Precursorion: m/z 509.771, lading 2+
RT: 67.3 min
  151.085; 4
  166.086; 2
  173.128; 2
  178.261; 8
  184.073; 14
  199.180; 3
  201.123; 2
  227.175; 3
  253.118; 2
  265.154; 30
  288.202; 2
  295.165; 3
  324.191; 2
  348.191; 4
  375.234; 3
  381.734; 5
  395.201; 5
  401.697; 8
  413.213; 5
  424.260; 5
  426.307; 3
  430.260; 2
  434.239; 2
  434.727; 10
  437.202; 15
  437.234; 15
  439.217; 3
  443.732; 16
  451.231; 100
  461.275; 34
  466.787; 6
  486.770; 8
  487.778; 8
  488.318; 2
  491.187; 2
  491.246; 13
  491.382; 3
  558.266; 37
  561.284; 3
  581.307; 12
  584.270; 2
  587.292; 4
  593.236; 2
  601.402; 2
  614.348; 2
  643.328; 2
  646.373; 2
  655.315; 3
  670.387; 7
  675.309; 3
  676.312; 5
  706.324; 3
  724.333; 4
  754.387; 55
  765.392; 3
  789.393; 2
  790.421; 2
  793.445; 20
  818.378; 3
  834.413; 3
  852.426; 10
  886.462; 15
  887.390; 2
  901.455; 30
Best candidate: SSHFVPVFV
Chance of being right: 95%
Monoisotopic mass: 1017.5284 Da | Backbone bonds with an ion: 4 of 8 | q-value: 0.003 | From protein: Intercellular adhesion molecule 3 (ICAM3, P32942) | Position in protein: 483-491 | Protein's organism: Homo sapiens | Precursor neutral mass: 1017.527 Da | Residues the ladder does not order: S1-V5
Annotated peaks:
  151.085; 4 "?"
  166.086; 2 "?"
  173.128; 2 "?"
  178.261; 8 "?"
  184.073; 14 "?"
  199.180; 3 "?"
  201.123; 2 "?"
  227.175; 3 "?"
  253.118; 2 "?"
  265.154; 30 "y2"
  288.202; 2 "?"
  295.165; 3 "?"
  324.191; 2 "?"
  348.191; 4 "?"
  375.234; 3 "?"
  381.734; 5 "?"
  395.201; 5 "?"
  401.697; 8 "?"
  413.213; 5 "?"
  424.260; 5 "?"
  426.307; 3 "?"
  430.260; 2 "?"
  434.239; 2 "?"
  434.727; 10 "?"
  437.202; 15 "?"
  437.234; 15 "?"
  439.217; 3 "?"
  443.732; 16 "?"
  451.231; 100 "b8 2+"
  461.275; 34 "y4"
  466.787; 6 "?"
  486.770; 8 "?"
  487.778; 8 "?"
  488.318; 2 "?"
  491.187; 2 "?"
  491.246; 13 "?"
  491.382; 3 "?"
  558.266; 37 "b5"
  561.284; 3 "?"
  581.307; 12 "?"
  584.270; 2 "?"
  587.292; 4 "?"
  593.236; 2 "?"
  601.402; 2 "?"
  614.348; 2 "?"
  643.328; 2 "?"
  646.373; 2 "?"
  655.315; 3 "b6"
  670.387; 7 "?"
  675.309; 3 "?"
  676.312; 5 "?"
  706.324; 3 "?"
  724.333; 4 "?"
  754.387; 55 "b7"
  765.392; 3 "?"
  789.393; 2 "?"
  790.421; 2 "?"
  793.445; 20 "?"
  818.378; 3 "?"
  834.413; 3 "?"
  852.426; 10 "?"
  886.462; 15 "?"
  887.390; 2 "?"
  901.455; 30 "b8"
Likely interfering peptide: DTAEILSRL (2+, m/z 509.28): y2 288.202, y3 375.234, y4 488.318, y5 601.402, b6 643.328, b8 886.462

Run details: The material is from Homo sapiens. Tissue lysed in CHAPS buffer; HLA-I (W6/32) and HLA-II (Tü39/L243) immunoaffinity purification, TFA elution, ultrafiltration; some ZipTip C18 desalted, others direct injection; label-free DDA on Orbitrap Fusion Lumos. Conditions of this sample: material: brain tumor tissue; clinical group: medulloblastoma; extract: HLA class I immunoprecipitation (W6/32). Data were acquired on peptides that had not been treated with a protease. The spectra come from Orbitrap Fusion Lumos, and fragmentation was by CID.